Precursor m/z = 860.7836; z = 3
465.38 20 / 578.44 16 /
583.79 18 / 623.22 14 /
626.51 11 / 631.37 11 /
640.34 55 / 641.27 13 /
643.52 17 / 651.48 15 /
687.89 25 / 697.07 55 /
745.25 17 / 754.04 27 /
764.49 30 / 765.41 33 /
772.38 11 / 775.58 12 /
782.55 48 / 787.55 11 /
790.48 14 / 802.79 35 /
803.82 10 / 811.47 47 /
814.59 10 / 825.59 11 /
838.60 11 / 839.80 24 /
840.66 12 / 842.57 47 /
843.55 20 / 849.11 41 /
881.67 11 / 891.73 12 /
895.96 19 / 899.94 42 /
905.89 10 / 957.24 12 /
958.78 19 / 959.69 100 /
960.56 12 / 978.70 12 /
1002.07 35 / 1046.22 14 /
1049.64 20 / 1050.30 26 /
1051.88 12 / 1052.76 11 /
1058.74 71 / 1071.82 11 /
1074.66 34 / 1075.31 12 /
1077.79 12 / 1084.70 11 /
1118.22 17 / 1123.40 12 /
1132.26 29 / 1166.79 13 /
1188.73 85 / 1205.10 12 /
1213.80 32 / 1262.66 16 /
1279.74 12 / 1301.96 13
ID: QQFHIQPETGLLNDPNGLIFYK(+8)
Match confidence: very likely, 90%
Chemical formula: C113[13C]6H178N28[15N]2O34 | Matched intensity: 53% | Bonds covered: 10 of 21 | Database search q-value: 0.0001 | Species: Staphylococcus aureus | Stretches of unproven order: Q1-Q6, P7-G10, P15-L18
Fragment ions:
465.38	y3
578.44	y4
959.69	y8
1074.66	y9
1188.73	y10
651.48	y11 2+
899.94	y16 2+
782.55	b6
1166.79	b10
1279.74	b11
640.34	b11 2+
697.07	b12 2+
754.04	b13 2+
811.47	b14 2+
1002.07	b18 2+
1058.74	b19 2+
1132.26	b20 2+
1213.80	b21 2+
764.49	b6-H2O
1049.64	b19-H2O 2+
960.56	y8 M+1

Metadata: The origin of the sample is Staphylococcus aureus subsp. aureus str. Newman. Proteins were digested with trypsin. The technique used to fragment the peptides was CID. MS2 resolution: low (0.5 m/z tolerance).